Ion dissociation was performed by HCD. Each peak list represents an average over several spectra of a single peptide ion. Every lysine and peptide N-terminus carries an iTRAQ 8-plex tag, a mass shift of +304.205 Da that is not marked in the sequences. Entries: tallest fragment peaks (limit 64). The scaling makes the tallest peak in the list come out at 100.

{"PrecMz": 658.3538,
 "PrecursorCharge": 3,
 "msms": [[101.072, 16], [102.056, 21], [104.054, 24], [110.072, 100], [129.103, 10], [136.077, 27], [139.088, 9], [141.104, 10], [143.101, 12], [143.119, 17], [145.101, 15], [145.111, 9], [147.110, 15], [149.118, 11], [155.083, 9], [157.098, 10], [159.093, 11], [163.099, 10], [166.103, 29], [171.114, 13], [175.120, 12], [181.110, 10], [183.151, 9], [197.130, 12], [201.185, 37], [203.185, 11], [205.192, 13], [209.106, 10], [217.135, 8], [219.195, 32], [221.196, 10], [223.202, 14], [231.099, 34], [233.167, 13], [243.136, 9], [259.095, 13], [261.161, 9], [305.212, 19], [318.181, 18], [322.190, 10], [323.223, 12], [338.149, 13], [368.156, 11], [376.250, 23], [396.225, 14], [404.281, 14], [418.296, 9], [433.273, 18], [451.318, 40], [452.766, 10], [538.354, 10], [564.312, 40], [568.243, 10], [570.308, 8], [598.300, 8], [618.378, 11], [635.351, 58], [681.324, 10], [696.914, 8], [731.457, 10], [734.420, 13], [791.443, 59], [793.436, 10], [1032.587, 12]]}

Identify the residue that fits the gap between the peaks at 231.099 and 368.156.
Gap of 137.057 observed, consistent with residue mass 137.059 for histidine (H).

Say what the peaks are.
231.10: y2 +PD
368.16: y3 +H
568.24: y5 +EA
681.32: y6 +I
376.25: b1 +A
433.27: b2 +G
564.31: b3 +M
635.35: b4 +A
734.42: b5 +V
791.44: b6 +G
1032.59: b9 +LAG
318.18: int(GLF)
338.15: int(EAH)
102.06: immonium E
104.05: immonium M
110.07: immonium H
305.21: whole tag

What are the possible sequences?
AGMAVGLAGLFIEAHPD (prob. 0.99)

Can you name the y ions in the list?
y2, y3, y5 and y6.